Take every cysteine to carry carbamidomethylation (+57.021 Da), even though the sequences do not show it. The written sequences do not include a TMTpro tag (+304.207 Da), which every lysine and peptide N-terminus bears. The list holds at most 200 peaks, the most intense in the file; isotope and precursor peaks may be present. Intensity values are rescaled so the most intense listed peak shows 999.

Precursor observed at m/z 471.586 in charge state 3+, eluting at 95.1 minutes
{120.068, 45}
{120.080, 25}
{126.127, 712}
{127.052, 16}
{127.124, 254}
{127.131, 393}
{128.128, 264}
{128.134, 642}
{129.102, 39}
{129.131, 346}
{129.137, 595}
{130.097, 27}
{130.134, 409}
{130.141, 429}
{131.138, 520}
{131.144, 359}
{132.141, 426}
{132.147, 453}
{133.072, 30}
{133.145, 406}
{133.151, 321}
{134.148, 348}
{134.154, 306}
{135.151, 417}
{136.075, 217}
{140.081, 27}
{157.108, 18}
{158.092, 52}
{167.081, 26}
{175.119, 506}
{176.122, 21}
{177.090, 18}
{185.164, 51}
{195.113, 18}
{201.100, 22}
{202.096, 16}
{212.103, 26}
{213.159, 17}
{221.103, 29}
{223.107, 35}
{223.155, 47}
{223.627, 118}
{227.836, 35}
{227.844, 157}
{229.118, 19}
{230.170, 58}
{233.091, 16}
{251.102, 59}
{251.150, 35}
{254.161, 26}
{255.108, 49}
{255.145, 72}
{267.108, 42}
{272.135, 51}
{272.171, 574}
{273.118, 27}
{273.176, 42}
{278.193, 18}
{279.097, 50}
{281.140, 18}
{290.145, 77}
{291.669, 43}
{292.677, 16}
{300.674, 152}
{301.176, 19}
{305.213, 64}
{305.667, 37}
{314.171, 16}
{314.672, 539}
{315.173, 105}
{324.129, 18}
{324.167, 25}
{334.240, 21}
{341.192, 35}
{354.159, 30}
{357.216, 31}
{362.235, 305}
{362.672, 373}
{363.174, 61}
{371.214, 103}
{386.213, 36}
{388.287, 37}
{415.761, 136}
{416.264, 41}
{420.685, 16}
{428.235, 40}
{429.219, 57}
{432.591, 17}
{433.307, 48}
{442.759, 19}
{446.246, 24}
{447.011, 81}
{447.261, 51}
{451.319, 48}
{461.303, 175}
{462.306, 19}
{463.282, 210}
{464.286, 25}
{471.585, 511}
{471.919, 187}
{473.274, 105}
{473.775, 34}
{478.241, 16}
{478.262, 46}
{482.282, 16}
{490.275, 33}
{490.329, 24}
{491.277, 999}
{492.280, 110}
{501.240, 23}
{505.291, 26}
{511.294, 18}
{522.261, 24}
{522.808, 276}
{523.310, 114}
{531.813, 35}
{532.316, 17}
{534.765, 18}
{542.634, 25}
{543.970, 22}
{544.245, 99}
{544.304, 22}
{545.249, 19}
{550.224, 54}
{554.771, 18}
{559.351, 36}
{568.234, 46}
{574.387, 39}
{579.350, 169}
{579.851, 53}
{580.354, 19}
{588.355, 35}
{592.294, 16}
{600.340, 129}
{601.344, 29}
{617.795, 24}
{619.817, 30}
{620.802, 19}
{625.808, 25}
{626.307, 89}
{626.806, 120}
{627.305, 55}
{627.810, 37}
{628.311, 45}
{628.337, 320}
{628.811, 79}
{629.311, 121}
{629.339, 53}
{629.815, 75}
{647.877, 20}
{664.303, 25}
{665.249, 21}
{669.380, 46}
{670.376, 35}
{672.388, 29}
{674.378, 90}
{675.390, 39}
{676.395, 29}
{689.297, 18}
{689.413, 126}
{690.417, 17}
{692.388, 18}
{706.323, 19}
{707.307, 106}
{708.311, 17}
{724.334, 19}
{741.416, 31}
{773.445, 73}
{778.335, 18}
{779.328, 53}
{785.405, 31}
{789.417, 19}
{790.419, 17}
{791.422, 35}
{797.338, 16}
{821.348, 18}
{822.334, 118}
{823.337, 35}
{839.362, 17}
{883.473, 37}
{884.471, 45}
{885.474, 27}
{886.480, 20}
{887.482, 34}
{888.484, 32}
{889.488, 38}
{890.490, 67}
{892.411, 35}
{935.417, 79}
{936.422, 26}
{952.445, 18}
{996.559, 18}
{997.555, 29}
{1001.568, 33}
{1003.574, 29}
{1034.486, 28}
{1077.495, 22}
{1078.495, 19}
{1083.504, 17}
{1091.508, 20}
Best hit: GVIDYDRDR [very high, 99%]
Formula: C54[13C]7H98N16[15N]2O20; Matched intensity: 58%; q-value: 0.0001; Organism: Homo sapiens; Precursor neutral mass: 1411.736 Da; Order taken from the database: none
Peak assignments: tag reporter 126.127, tag reporter 127.124, tag reporter 127.131, tag reporter 128.128, tag reporter 128.134, tag reporter 129.131, tag reporter 129.137, tag reporter 130.134, tag reporter 130.141, tag reporter 131.138, tag reporter 131.144, tag reporter 132.141, tag reporter 132.147, tag reporter 133.145, tag reporter 133.151, tag reporter 134.148, tag reporter 134.154, tag reporter 135.151, immonium Y 136.075, y1-H2O+ 157.108, y1-NH3+ 158.092, y1+ 175.119, y1+ iso1 176.122, y3++ 223.627, y2-H2O+ 272.135, y2-NH3+ 273.118, y4++ 281.140, y2+ 290.145, whole tag 305.213, a1+ 334.240, y5-NH3++ 354.159, b1+ 362.235, y5++ 362.672, y5++ iso1 363.174, y3-H2O+ 428.235, y3-NH3+ 429.219, a2+ 433.307, y3+ 446.246, b2+ 461.303, b2+ iso1 462.306, precursor+++ 471.585, precursor+++ iso1 471.919, y4-NH3+ 544.245, y4-NH3+ iso1 545.249, int(DYDR) 550.224, b3+ 574.387, b8++ 619.817, b4+ 689.413, b4+ iso1 690.417, y5-H2O+ 706.323, y5-NH3+ 707.307, y5-NH3+ iso1 708.311, y5+ 724.334, y6-H2O+ 821.348, y6-NH3+ 822.334, y6-NH3+ iso1 823.337, y6+ 839.362, y7-NH3+ 935.417, y7-NH3+ iso1 936.422, y7+ 952.445, y8-NH3+ 1034.486

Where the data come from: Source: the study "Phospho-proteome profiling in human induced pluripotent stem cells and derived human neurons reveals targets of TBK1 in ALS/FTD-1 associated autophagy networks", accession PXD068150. Species of origin: Homo sapiens. Recorded for this sample: method: TMTpro 18-plex, Orbitrap HCD MS2. Cleaved with trypsin. Peptides were fragmented with HCD.